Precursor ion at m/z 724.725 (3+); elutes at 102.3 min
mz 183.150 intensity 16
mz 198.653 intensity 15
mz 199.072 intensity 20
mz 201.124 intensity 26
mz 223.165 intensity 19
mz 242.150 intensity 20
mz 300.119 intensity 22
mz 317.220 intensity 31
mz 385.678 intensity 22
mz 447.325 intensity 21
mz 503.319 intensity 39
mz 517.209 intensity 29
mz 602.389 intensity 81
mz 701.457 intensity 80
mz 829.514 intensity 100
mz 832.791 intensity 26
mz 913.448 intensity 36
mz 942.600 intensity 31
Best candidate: DTTPLSVLC(+57.02)GADIQVVSVGIK
Confidence in the match: 0.90
Could also be: none close
Modified residues: carbamidomethylation on C9
Elemental formula: C94H162N24O32S
Calculated mass: 2171.1508 Da
Intensity explained: 71%
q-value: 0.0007
Taxon: Mus musculus
Neutral mass: 2171.153 Da
Peaks accounted for: 317.220 -> y3 +GIK; 503.319 -> y5 +SV; 602.389 -> y6 +V; 701.457 -> y7 +V; 829.514 -> y8 +Q; 942.600 -> y9 +I; 199.072 -> b2-H2O; 300.119 -> b3-H2O; 201.124 -> internal LS; 242.150 -> internal IQ

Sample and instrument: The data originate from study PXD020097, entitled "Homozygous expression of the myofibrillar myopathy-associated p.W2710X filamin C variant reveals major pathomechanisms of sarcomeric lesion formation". This sample is of Mus musculus origin. The protease used was trypsin. Instrument of acquisition: Q Exactive.